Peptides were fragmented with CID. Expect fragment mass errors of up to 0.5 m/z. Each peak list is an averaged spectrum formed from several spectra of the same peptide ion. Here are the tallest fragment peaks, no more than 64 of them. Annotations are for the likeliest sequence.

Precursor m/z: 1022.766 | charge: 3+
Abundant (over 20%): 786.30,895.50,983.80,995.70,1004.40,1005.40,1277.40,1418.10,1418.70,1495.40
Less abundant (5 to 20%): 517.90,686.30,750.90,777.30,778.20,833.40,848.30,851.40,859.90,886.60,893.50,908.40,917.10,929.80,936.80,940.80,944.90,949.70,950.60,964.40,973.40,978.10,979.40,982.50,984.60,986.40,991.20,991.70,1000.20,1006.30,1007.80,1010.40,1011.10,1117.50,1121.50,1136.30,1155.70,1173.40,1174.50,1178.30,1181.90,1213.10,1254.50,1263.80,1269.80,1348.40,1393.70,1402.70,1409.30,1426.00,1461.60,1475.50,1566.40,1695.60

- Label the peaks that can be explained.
  517.90 -> y9^2+; 686.30 -> y12^2+ or b5-H2O; 750.90 -> y13^2+; 777.30 -> y7; 778.20 -> y7 iso1; 786.30 -> y14^2+; 833.40 -> b6; 848.30 -> b14^2+; 859.90 -> y15^2+; 895.50 -> y16^2+; 929.80 -> b15^2+; 944.90 -> y17^2+; 964.40 -> b16-H2O^2+; 973.40 -> b16^2+; 1117.50 -> y20^2+; 1121.50 -> y10; 1178.30 -> b9; 1181.90 -> y21^2+; 1263.80 -> y22^2+; 1277.40 -> b10; 1348.40 -> b11; 1402.70 -> y24^2+; 1418.10 -> b24^2+; 1495.40 -> b12; 1566.40 -> b13; 1695.60 -> b14

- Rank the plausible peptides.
  VYDYYETDEVAFAEYSSPC(cam)SSDKQNV 0.99

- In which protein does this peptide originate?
  Murinoglobulin-1 (Mug1, Q03626), residues 1462 to 1487; number of other genes with the same peptide: 1.